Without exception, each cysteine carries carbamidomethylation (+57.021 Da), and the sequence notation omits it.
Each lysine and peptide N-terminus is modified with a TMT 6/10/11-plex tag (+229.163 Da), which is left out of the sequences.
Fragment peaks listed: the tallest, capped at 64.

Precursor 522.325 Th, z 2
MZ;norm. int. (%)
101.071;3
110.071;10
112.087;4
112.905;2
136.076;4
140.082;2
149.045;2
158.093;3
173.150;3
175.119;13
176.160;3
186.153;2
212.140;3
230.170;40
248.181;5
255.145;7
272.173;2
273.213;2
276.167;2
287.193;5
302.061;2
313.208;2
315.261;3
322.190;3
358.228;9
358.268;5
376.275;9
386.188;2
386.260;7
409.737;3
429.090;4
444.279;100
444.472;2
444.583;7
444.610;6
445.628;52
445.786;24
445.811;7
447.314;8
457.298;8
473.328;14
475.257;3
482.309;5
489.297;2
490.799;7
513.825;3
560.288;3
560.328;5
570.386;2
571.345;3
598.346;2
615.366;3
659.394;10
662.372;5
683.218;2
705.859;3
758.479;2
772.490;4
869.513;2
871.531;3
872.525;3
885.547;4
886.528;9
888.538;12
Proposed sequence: QTTVLPR 90%
Modified residues: only the fixed ones | Share of listed intensity explained: 21% | Bonds covered: 5 of 6 | Source protein: MAP7 domain-containing protein 2 (Map7d2, D4A4L4) | Residues: 376-382 | Order taken from the database: none
Peak labels:
y1	175.119
y2	272.173
b1	358.228
b3	560.328
b4	659.394
b5	772.490
b6	869.513
y1-NH3	158.093
y2-NH3	255.145
immonium Q	101.071
immonium R-NH3	112.087
intact tag	230.170

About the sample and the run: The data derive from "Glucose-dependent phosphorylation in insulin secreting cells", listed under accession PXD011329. This sample is of Rattus norvegicus origin. Conditions of this sample: strain: INS-1E; material: cell lysate; medium: Krebs-Ringer bicarbonate HEPES buffer; multiplexed conditions: high glucose 16.7 mM and low glucose 2.5 mM at 5, 30 and 60 min. Proteolysis: trypsin. Mass spectrometer: LTQ Orbitrap Elite.